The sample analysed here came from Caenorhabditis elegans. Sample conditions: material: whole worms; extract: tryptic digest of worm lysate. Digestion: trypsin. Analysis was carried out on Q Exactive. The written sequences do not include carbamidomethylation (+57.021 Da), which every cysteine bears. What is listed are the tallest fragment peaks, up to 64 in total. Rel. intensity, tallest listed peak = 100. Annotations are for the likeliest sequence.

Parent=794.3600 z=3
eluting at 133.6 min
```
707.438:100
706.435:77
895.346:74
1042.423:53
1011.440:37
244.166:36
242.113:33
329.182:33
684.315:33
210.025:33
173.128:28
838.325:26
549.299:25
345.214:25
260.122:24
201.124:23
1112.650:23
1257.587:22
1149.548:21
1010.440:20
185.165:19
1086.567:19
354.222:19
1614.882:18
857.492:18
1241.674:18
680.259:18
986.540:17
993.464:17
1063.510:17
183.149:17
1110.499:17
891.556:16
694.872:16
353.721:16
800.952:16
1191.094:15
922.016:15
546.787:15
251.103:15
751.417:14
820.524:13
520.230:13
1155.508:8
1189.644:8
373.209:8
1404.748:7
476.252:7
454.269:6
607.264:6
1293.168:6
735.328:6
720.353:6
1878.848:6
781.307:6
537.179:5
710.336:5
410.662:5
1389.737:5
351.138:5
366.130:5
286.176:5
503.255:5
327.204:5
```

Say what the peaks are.
895.346 is y8; 1042.423 is y9; 329.182 is internal-ATVG; 838.325 is y7; 680.259 is y5; 1063.510 is b10; 251.103 is b2; 520.230 is y4; 1155.508 is y10; 607.264 is b5; 735.328 is b6; 781.307 is y6; 410.662 is y7-H2O^2; 366.130 is b3

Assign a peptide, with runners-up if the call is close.
YSDIQQATVGYLFGGTCCGQR (secure, 99%)

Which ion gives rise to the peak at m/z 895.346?
The peak at m/z 895.346 comes from y8, that is, the last 8 residues (GGTCCGQR), charge 1+.

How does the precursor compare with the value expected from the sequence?
The error is +0.2 ppm, given a calculated m/z of 794.3598.

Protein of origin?
Non-specific lipid-transfer protein-like 2 (daf-22, G5EDP2), residues 48 to 68.

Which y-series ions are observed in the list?
y4, y5, y6, y7, y8, y9 and y10.